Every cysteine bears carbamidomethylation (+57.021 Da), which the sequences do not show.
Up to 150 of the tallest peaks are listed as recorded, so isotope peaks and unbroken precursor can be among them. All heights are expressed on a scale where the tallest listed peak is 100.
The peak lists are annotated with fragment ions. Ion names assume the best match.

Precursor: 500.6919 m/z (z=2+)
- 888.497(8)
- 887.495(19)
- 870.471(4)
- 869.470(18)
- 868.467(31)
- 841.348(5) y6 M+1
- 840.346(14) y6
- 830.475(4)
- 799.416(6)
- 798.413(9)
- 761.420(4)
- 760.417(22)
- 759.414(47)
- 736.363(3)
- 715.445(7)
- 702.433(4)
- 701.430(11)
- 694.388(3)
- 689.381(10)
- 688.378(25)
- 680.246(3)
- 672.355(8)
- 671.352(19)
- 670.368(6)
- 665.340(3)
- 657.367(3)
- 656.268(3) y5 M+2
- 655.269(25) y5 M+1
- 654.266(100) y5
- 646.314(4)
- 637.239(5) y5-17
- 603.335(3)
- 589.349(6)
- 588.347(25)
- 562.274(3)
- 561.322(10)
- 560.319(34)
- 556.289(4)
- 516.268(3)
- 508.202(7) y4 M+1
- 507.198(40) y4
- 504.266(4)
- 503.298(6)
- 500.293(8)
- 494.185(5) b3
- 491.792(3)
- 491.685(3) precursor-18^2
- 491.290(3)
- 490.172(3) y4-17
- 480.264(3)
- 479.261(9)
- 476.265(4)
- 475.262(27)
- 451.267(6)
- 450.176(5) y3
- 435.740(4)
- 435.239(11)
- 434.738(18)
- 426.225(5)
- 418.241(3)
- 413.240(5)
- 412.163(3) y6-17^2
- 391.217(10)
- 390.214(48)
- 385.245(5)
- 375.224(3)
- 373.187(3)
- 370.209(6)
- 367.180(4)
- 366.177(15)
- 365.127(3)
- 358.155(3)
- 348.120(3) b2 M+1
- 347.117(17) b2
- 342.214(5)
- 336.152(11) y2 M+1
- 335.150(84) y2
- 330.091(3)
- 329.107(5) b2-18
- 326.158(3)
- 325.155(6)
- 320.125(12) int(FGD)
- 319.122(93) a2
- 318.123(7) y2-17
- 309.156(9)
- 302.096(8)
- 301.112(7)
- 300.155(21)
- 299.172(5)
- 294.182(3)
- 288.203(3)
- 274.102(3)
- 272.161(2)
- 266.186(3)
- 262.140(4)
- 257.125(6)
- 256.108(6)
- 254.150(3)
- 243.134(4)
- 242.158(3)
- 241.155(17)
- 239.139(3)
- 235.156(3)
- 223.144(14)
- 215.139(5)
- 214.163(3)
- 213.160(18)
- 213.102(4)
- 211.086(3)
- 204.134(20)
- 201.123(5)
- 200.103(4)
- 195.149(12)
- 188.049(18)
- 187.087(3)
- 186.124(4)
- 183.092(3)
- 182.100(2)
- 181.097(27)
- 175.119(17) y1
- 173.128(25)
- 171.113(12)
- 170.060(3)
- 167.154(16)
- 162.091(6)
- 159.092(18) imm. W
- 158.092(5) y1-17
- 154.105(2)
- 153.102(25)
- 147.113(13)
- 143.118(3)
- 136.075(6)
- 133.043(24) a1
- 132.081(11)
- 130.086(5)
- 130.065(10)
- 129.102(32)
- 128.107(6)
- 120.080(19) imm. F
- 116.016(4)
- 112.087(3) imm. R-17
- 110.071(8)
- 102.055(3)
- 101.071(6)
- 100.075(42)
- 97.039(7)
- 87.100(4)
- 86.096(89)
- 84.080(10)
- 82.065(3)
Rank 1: CWFGDCR
Estimated probability: 99%
Elemental formula: C42H57N13O12S2; Theoretical neutral mass: 999.3691 Da; Intensity explained: 31%; Bond coverage: 6 of 6; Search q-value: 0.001; Precursor neutral mass: 999.369 Da; Residues the ladder does not order: none
Probable co-eluting peptide: IGEIIGGSVR/2 at m/z 500.79, with b2 171.113, b3 300.155, b4 413.240, y4 418.241, y5 475.262, y6 588.347, y7 701.430, y8 830.475, y9 887.495

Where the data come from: Organism of origin: Prevotella intermedia ATCC 25611 = DSM 20706. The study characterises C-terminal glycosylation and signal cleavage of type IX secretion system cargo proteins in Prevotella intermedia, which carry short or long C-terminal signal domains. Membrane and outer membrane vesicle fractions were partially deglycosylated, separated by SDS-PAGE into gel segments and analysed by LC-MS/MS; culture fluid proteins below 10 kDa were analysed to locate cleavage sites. Anaerobic culture 24 h; membrane, vesicle and culture fluid fractions; partial TFMS deglycosylation; SDS-PAGE into 12 gel segments, in-gel trypsin digestion; nanoLC-MS/MS on Orbitrap Fusion Lumos with FAIMS (-25/-45 V), HCD and targeted CID. Experimental condition: strain: ATCC 25611; medium: brain-heart infusion and tryptic soy broth with hemin, vitamin K and cysteine; time: 24 h growth. The enzyme used for digestion was trypsin. The spectra were recorded on Orbitrap Fusion Lumos.